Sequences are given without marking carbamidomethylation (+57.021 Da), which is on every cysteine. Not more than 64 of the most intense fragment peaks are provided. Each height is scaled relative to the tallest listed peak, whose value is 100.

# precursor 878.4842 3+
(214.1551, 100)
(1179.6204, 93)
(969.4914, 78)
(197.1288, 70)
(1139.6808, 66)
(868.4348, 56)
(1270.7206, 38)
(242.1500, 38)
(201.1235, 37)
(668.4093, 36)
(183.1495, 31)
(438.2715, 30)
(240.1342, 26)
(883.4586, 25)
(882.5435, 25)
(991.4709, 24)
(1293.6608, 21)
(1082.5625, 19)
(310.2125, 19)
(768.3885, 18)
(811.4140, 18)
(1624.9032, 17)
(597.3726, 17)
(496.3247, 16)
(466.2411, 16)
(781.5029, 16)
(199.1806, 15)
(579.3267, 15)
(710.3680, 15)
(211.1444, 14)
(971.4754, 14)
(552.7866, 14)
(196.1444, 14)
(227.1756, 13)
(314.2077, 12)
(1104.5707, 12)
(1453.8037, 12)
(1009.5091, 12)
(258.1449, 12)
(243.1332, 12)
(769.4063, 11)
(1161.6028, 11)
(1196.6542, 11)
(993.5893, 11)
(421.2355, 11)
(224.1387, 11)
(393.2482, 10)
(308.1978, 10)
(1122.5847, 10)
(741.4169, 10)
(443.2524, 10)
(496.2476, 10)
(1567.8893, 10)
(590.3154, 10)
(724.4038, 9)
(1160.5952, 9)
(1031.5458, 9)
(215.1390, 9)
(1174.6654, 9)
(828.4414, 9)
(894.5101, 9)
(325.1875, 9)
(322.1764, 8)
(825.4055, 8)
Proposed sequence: QIPVLQTNN(deam)GPSLMGLSTIATHLVK
Probability correct: 85%
Could also be: QIPVLQTN(deam)NGPSLMGLSTIATHLVK (10%)
These differ only in where the modification sits.
Mass error: +1.9 ppm
Bond coverage: 11 of 24
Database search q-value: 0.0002
From protein: Eukaryotic translation elongation factor 1 epsilon-1 (Eef1e1, Q9D1M4)
Position in protein: 29-53
Species: Mus musculus
Residues whose order the peaks leave open: Q1-I2, P3-V4, L5-N8, P11-L13, G15-S17, T18-I19, H22-K25
Peak annotations (first sequence): 214.1551 [a2+] | 224.1387 [b2-H2O+] | 240.1342 [GLS-H2O internal] | 242.1500 [b2+] | 258.1449 [GLS internal] | 310.2125 [IPV internal] | 322.1764 [b3-NH3+] | 438.2715 [b4+] | 496.3247 [y4+] | 597.3726 [y5+] | 668.4093 [y6+] | 882.5435 [y8+] | 894.5101 [b8+] | 1139.6808 [y11+] | 1196.6542 [y23++] | 1270.7206 [y12+] | 1453.8037 [y14-NH3+] | 1567.8893 [y15+] | 1624.9032 [y16+]
Further peaks fit a co-eluting peptide: SLIEKPPILGGSFNPITGTMLSGFR (3+, m/z 878.14): 201.1235 [b2+] | 314.2077 [b3+] | 443.2524 [b4+] | 466.2411 [y4+] | 579.3267 [y5+] | 710.3680 [y6+] | 811.4140 [y7+] | 868.4348 [y8+] | 1082.5625 [y10+] | 1179.6204 [y11+] | 1293.6608 [y12+]

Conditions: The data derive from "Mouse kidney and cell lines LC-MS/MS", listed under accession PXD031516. Sample organism: Mus musculus. The sample: genotype: wild type. Cleaved with trypsin. Fragmentation technique: HCD.